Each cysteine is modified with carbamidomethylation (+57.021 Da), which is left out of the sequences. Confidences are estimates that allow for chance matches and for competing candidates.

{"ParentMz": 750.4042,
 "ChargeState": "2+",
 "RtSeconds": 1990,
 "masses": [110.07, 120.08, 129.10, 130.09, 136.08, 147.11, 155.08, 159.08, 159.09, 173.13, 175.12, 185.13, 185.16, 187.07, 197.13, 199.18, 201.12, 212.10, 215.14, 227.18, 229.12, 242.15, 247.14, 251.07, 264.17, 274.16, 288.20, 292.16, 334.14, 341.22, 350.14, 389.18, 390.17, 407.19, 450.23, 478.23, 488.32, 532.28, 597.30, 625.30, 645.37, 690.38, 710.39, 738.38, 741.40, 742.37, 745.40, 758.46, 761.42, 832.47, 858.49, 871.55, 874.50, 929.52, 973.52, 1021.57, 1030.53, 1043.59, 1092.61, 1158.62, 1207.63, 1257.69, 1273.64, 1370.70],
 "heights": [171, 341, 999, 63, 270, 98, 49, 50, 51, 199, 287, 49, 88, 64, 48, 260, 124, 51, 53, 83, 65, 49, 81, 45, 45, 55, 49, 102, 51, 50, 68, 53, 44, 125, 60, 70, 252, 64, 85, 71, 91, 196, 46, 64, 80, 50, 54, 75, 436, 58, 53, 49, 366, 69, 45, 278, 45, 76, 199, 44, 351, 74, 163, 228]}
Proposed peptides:
1) IIDDGDLLLQQTR, probability 0.98
Mods: none
Matched intensity: 21%
Cleavages seen: 8 of 12
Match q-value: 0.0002
Residues whose order the peaks leave open: G5-D6, Q10-T12
Peak identities: y1 175.12, a2 199.18, b2 227.18, y4 532.28, y5 645.37, parent-H2O^2+ 741.40, b7 742.37, y6 758.46, y7 871.55, y9 1043.59, y10 1158.62, b11-NH3 1207.63, y11 1273.64
Probable second peptide in the scan: KYDAFLASDSLIR (2+), giving y2 288.20, b3 407.19, b4 478.23, y4 488.32, b5 625.30, y6 690.38, b6 738.38, y7 761.42, y8 874.50, y9 1021.57, y10 1092.61, y12 1370.70

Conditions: The biological material was derived from Pocillopora acuta. Experimental condition: material: whole larvae (pool of 10); time: stage 4 settler. Digestion protease: trypsin. Fragmentation: HCD; instrument: Q Exactive HF.